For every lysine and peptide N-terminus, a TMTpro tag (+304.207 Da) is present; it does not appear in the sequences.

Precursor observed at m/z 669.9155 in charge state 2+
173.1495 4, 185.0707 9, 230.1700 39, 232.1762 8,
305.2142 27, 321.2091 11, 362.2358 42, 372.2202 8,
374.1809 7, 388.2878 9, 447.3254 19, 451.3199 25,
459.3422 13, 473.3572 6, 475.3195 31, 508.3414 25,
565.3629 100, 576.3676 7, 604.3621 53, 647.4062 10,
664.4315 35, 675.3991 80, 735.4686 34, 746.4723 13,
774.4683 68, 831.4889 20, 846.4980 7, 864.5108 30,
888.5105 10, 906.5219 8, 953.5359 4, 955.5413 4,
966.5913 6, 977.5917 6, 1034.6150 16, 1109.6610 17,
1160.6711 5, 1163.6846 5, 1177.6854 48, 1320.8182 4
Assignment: GIEAVGGK (0.99)
Precursor error: +0.0 ppm
Intensity explained: 74%
Cleavages seen: 7 of 7
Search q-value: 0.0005
Protein match: Cytochrome b-c1 complex subunit 2, mitochondrial (Uqcrc2, Q9DB77)
Taxon: Mus musculus
Stretches of unproven order: none
Identified fragments: 305.21: cleaved tag, 362.24: b1, 447.33: a2, 451.32: y1, 475.32: b2, 508.34: y2, 565.36: y3, 576.37: a3, 604.36: b3, 647.41: y4-NH3, 664.43: y4, 675.40: b4, 735.47: y5, 746.47: a5, 774.47: b5, 831.49: b6, 846.50: y6-H2O, 864.51: y6, 888.51: b7, 977.59: y7

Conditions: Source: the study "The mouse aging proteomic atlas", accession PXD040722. Organism of origin: Mus musculus. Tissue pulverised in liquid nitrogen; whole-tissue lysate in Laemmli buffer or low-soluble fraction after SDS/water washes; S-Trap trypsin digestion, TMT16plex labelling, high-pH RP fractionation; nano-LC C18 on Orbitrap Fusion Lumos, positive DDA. Experimental condition: strain: C57BL/6J; genotype: wild type; mixed in run: ages 6, 15, 24 and 30 months. Proteins were cut into peptides with trypsin. Spectra from Orbitrap Fusion Lumos.